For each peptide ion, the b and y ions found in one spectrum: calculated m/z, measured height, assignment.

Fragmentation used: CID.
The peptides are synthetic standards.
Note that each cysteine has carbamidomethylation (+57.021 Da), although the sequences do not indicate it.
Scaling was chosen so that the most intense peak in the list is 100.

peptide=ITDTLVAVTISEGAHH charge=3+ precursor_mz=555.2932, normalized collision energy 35
- 215.139/9 b2
- 330.166/2 b3
- 421.194/5 y4
- 426.204/2 y8++
- 431.214/3 b4
- 475.738/3 y9++
- 511.257/7 y10++
- 544.298/4 b5
- 617.333/6 y12++
- 637.269/11 y6
- 643.366/2 b6
- 667.857/10 y13++
- 714.403/1 b7
- 725.370/100 y14++
- 750.353/4 y7
- 754.901/2 b15++
- 775.894/77 y15++
- 851.401/5 y8
- 950.469/1 y9
- 1021.506/2 y10

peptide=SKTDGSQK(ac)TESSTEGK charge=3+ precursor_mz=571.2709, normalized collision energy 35
- 204.134/12 y2
- 216.134/21 b2
- 217.616/4 y4++
- 261.132/6 y5++
- 317.182/8 b3
- 333.177/6 y3
- 352.664/3 b7++
- 369.169/5 y7++
- 419.693/45 y8++
- 432.209/13 b4
- 434.225/11 y4
- 437.717/40 b8++
- 488.241/32 b9++
- 489.230/11 b5
- 504.746/24 y9++
- 521.257/25 y5
- 552.762/100 b10++
- 576.262/1 b6
- 596.278/10 b11++
- 608.289/71 y6
- 612.291/6 y11++
- 639.794/7 b12++
- 640.802/16 y12++
- 690.318/8 b13++
- 698.315/19 y13++
- 704.321/11 b7
- 737.331/68 y7
- 748.839/62 y14++
- 754.839/18 b14++
- 783.350/23 b15++
- 812.887/5 y15++
- 838.379/75 y8
- 874.427/18 b8
- 975.474/6 b9
- 1008.484/6 y9

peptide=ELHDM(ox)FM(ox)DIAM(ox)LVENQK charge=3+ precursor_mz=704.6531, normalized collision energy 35
- 243.134/13 b2
- 275.171/5 y2
- 309.166/3 y5++
- 389.214/35 y3
- 395.165/5 b6++
- 439.226/27 y7++
- 468.683/5 b7++
- 474.745/18 y8++
- 495.220/3 b4
- 518.257/90 y4
- 526.197/18 b8++
- 531.287/8 y9++
- 582.739/26 b9++
- 588.800/3 y10++
- 617.325/85 y5
- 618.257/76 b10++
- 642.255/11 b5
- 662.318/16 y11++
- 691.775/100 b11++
- 730.409/55 y6
- 735.852/10 y12++
- 748.317/97 b12++
- 789.324/19 b6
- 797.851/98 b13++
- 809.370/2 y13++
- 862.372/61 b14++
- 866.883/3 y14++
- 877.445/55 y7
- 919.394/29 b15++
- 935.413/15 y15++
- 936.359/8 b7
- 948.482/53 y8
- 983.423/37 b16++
- 991.955/6 y16++
- 1051.386/11 b8
- 1061.566/5 y9
- 1164.470/16 b9
- 1176.593/3 y10
- 1235.507/13 b10

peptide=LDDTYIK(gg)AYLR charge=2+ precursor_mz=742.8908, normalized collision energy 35
- 229.118/2 b2
- 288.203/13 y2
- 344.145/8 b3
- 439.266/2 y6++
- 445.193/10 b4
- 451.266/37 y3
- 520.798/5 y7++
- 522.303/71 y4
- 571.322/9 y8++
- 608.256/29 b5
- 628.835/37 y9++
- 686.349/23 y10++
- 721.340/23 b6
- 764.441/100 y5
- 877.525/78 y6
- 963.478/26 b7
- 1034.515/16 b8
- 1040.589/35 y7
- 1141.636/9 y8
- 1197.579/10 b9
- 1256.663/4 y9
- 1310.663/17 b10

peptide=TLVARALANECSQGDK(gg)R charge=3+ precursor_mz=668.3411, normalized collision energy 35
- 215.139/12 b2
- 295.156/2 y4++
- 314.207/5 b3
- 359.186/3 y5++
- 385.245/2 b4
- 398.756/4 b8++
- 402.702/6 y6++
- 417.257/100 y2
- 455.777/6 b9++
- 482.717/18 y7++
- 520.298/21 b10++
- 532.284/10 y3
- 541.346/9 b5
- 547.238/9 y8++
- 589.305/65 y4
- 600.314/10 b11++
- 604.260/29 y9++
- 612.383/13 b6
- 639.778/23 y10++
- 643.830/12 b12++
- 696.320/5 y11++
- 707.859/5 b13++
- 717.364/19 y5
- 725.467/50 b7
- 731.839/6 y12++
- 736.370/11 b14++
- 793.883/45 b15++
- 796.504/44 b8
- 804.396/42 y6
- 809.889/6 y13++
- 845.408/33 y14++
- 894.942/55 y15++
- 910.547/20 b9
- 914.952/7 b16++
- 951.484/2 y16++
- 964.427/19 y7
- 1039.589/21 b10
- 1093.469/3 y8
- 1199.620/7 b11
- 1207.512/2 y9
- 1278.549/1 y10
- 1286.652/3 b12